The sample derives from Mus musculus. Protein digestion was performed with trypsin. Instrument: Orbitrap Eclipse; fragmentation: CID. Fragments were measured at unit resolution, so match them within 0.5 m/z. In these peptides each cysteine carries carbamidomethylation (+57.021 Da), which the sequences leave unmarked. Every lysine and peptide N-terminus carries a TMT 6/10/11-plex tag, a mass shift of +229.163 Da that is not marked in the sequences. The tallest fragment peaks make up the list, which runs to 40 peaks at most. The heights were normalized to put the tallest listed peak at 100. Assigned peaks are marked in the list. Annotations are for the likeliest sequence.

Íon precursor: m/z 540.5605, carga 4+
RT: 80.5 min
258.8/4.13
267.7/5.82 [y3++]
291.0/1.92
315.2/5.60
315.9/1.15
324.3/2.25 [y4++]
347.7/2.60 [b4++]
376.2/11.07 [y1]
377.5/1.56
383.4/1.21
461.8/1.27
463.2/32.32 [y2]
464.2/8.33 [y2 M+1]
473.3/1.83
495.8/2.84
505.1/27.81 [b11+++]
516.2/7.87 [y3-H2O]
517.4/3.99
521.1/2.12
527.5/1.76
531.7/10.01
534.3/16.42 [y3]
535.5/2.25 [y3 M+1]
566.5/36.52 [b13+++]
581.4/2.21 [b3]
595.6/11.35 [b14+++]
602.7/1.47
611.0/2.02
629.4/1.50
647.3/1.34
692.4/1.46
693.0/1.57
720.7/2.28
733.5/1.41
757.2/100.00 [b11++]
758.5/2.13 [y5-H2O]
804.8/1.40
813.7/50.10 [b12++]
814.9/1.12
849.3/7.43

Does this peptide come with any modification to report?
No modifications to list.

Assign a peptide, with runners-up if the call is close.
VHDLALRADYEIASK - near certain, 99%